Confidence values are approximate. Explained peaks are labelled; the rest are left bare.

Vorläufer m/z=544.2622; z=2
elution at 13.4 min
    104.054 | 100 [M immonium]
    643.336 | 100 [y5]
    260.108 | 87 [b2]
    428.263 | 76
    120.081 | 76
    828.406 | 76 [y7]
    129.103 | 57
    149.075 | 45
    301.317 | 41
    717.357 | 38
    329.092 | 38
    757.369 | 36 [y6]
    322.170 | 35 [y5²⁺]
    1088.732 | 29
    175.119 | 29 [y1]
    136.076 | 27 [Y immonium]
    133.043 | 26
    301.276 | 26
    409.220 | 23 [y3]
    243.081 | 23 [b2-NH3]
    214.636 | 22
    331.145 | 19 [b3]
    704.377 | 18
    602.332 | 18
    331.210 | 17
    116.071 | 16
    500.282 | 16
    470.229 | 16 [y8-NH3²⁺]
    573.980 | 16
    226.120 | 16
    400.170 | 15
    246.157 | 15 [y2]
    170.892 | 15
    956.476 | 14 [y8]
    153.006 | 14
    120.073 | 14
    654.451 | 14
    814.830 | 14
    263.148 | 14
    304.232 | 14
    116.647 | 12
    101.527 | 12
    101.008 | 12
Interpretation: MQANPHYAR 99%
Formula: C46H70N16O13S | Monoisotopic mass: 1086.5029 Da | Precursor mass error: +6.4 ppm | Intensity explained: 45% | Backbone bonds with an ion: 7 of 8 | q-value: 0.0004 | Protein match: Cysteine-rich secretory protein LCCL domain-containing 1 (CRISPLD1, Q9H336) | Protein positions: 423-431 | Precursor neutral mass: 1086.510 Da | Peptide ends: one end was not made by the enzyme | Order not fixed by the main ion series: P5-H6

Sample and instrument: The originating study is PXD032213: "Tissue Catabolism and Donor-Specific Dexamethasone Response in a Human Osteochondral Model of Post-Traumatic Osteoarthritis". The sample was obtained from Homo sapiens. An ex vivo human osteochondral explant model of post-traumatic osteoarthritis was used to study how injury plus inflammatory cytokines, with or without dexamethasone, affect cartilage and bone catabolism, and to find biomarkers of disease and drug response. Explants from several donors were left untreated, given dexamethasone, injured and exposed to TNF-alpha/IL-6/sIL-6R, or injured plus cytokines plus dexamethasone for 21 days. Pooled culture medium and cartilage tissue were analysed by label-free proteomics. Recorded for this sample: material: articular cartilage; clinical group: normal (Collins grade 0-1); treatment: no treatment; time: 21 days culture; medium: low-glucose phenol red-free DMEM. Protein cleavage by trypsin. Fragmentation: HCD; instrument: Q Exactive HF-X.